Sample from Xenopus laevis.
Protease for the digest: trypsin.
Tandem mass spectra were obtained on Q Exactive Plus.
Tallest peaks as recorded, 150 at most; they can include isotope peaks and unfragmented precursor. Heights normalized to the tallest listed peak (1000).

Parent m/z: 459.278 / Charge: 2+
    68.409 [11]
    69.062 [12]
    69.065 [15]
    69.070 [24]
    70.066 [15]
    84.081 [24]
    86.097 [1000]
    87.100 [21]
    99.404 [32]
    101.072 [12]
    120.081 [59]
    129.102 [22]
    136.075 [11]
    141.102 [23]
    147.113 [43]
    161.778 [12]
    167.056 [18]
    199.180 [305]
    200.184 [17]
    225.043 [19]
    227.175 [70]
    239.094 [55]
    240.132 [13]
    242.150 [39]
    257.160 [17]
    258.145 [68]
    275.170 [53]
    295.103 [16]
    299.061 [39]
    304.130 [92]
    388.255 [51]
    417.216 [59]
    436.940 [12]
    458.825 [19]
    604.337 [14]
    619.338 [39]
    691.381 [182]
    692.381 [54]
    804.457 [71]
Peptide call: ILSCILQK (confidence 99%)
Modified residues: none; Molecular formula: C41H76N10O11S; Share of listed intensity explained: 83%; Bonds covered: 6 of 7; Measured neutral mass: 916.541 Da; Stretches of unproven order: S3-C4
Assigned peaks:
147.113  y1+
275.170  y2+
388.255  y3+
691.381  y6+
804.457  y7+
227.175  b2+
417.216  b4+
129.102  y1-H2O+
257.160  y2-H2O+
258.145  y2-NH3+
199.180  a2+
242.150  LQ internal
304.130  LSC internal
84.081  Imm-K-NH3
86.097  Imm-L/I
101.072  Imm-Q
87.100  Imm-L/I isotope
200.184  a2+ isotope
692.381  y6+ isotope